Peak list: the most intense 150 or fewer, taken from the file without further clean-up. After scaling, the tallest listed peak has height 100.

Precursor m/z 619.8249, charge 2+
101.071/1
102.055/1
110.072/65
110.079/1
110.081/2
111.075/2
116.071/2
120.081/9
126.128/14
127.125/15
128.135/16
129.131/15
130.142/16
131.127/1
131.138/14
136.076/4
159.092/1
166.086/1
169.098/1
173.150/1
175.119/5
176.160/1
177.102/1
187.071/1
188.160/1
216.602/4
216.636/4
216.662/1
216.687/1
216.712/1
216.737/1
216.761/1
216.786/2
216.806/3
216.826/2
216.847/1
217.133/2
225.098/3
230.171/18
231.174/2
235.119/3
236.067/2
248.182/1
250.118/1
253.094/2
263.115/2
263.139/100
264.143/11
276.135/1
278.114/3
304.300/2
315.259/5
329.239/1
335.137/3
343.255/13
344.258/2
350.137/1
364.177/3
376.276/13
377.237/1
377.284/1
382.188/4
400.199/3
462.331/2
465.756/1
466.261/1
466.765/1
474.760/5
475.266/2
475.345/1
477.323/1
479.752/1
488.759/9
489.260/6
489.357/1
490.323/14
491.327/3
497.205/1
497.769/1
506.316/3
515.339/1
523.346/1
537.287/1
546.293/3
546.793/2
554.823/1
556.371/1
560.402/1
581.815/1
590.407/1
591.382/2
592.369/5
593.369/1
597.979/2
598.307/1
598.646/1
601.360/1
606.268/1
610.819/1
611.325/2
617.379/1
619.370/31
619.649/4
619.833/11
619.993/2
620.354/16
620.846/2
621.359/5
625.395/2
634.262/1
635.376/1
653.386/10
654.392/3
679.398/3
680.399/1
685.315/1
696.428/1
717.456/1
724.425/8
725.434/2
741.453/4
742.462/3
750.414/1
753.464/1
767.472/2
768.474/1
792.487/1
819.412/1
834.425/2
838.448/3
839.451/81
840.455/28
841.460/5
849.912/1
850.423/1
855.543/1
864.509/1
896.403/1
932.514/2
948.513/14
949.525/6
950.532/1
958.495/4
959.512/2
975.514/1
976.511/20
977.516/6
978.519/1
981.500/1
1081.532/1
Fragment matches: 166.086 y1 | 263.139 y2 | 400.199 y3 | 896.403 y7 | 343.255 b1 | 490.323 b2 | 653.386 b3 | 724.425 b4 | 839.451 b5 | 976.511 b6 | 488.759 b6++ | 537.287 b7++ | 382.188 y3-H2O | 635.376 b3-H2O | 958.495 b6-H2O | 479.752 b6-H2O++ | 315.259 a1 | 462.331 a2 | 625.395 a3 | 696.428 a4 | 948.513 a6 | 610.819 precursor-H2O++ | 187.071 AD internal | 225.098 DH-CO internal | 235.119 HP internal | 253.094 DH internal | 350.137 YAD internal | 497.205 FYAD internal | 110.072 immonium H | 120.081 immonium F | 136.076 immonium Y | 230.171 whole tag | 126.128 reporter ion | 127.125 reporter ion | 128.135 reporter ion | 129.131 reporter ion | 130.142 reporter ion | 131.138 reporter ion | 111.075 immonium H M+1 | 231.174 whole tag M+1 | 264.143 y2 M+1 | 344.258 b1 M+1 | 489.260 b6++ M+1 | 491.327 b2 M+1 | 611.325 precursor-H2O++ M+1 | 654.392 b3 M+1 | 725.434 b4 M+1 | 840.455 b5 M+1 | 841.460 b5 M+2 | 977.516 b6 M+1 | 978.519 b6 M+2
Potential peptides:
* [TMT6plex]-LFYADHPF, confident, 99%
Modified residues: a TMT 6/10/11-plex tag on the N-terminus | Elemental formula: C59[13C]4H84N11[15N]O14 | Calculated monoisotopic mass: 1237.6334 Da | Share of listed intensity explained: 71% | Source protein: Serpin H1 (Serpinh1, P29457) | Precursor neutral mass: 1237.635 Da

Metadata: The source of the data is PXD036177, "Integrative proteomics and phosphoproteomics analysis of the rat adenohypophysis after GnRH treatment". The material is from Rattus norvegicus. Proteins were digested with trypsin. The spectra come from Q Exactive HF, and fragmentation was by HCD.